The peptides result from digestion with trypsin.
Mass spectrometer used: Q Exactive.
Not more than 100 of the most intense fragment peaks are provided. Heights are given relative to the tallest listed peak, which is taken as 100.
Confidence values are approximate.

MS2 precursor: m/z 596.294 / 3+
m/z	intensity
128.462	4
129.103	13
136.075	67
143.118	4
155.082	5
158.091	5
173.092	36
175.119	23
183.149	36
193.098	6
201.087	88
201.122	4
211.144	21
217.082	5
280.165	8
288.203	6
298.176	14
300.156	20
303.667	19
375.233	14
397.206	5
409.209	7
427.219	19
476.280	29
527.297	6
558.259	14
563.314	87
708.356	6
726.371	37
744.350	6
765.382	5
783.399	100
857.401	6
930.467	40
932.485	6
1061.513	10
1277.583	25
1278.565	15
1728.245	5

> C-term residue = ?
R, arginine.

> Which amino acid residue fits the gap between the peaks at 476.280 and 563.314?
The match is serine (S): gap 87.034, residue mass 87.032.

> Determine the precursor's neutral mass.
1785.860 Da, which is the difference m/z − 1.00728 multiplied by 3.

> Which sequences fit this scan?
AEVPLSEMFGYSTSLR
Chance of being right: 0.95

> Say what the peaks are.
136.075  imm. Y
158.091  y(1)-NH3
173.092  a(2)
175.119  y(1)
183.149  internal PL-CO
201.087  b(2)
201.122  internal LS
211.144  internal PL
217.082  internal SE
280.165  internal PLS-H2O
288.203  y(2)
298.176  internal PLS
300.156  b(3)
375.233  y(3)
397.206  b(4)
427.219  internal PLSE
476.280  y(4)
558.259  internal PLSEM
563.314  y(5)
708.356  b(7)-H2O
726.371  b(7)
765.382  y(7)-H2O
783.399  y(7)
857.401  b(8)
930.467  y(8)
1277.583  y(11)

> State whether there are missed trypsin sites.
No site was missed.

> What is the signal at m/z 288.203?
The ion y(2) gives the peak at m/z 288.203; it corresponds to the last 2 residues (LR), charge 1+.

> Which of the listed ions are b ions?
b2, b3, b4, b7 and b8.